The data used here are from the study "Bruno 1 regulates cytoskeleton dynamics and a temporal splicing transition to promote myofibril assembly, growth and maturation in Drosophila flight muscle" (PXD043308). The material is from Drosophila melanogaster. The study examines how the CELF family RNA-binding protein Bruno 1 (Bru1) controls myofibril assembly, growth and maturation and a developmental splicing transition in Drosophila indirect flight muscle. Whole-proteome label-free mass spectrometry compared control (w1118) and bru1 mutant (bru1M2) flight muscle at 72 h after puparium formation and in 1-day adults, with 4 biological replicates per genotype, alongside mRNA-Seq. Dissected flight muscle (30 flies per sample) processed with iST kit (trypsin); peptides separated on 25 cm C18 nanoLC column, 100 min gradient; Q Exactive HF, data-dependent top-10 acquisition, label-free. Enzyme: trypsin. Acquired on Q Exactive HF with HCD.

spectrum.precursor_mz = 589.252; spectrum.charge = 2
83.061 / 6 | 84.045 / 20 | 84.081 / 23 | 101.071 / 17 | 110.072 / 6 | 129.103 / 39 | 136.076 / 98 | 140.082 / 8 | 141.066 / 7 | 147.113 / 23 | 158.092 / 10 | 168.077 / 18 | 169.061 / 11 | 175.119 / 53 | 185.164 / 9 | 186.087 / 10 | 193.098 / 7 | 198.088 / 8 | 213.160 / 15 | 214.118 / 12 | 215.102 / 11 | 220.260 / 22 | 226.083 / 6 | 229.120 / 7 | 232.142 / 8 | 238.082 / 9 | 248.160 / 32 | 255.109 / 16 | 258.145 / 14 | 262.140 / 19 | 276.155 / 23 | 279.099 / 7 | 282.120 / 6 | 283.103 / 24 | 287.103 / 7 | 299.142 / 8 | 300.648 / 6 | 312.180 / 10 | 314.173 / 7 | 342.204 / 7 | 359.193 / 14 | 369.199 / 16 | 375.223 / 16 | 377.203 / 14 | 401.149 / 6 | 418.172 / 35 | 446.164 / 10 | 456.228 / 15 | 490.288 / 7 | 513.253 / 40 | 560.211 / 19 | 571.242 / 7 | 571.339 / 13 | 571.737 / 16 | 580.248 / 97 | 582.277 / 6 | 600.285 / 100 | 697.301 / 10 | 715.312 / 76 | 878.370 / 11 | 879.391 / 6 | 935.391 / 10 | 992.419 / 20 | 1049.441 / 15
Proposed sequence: QGGGYDSGSGHR
Confidence: confident, 99%
Elemental formula: C46H68N18O19; Calculated monoisotopic mass: 1176.4908 Da; Share of listed intensity explained: 61%; Cleavages seen: 11 of 11; From protein: RNA-binding protein cabeza (caz, Q27294); Position in protein: 44-55; Residues the ladder does not order: none
Identified fragments: [(84.045, "immonium Q-NH3"), (101.071, "a1"), (110.072, "immonium H"), (136.076, "immonium Y"), (158.092, "a2"), (168.077, "b2-H2O"), (169.061, "b2-NH3"), (175.119, "y1"), (186.087, "b2"), (226.083, "b3-NH3"), (279.099, "int. YD"), (282.120, "b4-H2O"), (283.103, "b4-NH3"), (300.648, "y6^2"), (312.180, "y2"), (369.199, "y3"), (446.164, "b5-NH3"), (456.228, "y4"), (513.253, "y5"), (560.211, "b6-H2O"), (580.248, "p-H2O^2"), (582.277, "y6-H2O"), (600.285, "y6"), (697.301, "y7-H2O"), (715.312, "y7"), (878.370, "y8"), (935.391, "y9"), (992.419, "y10"), (1049.441, "y11")]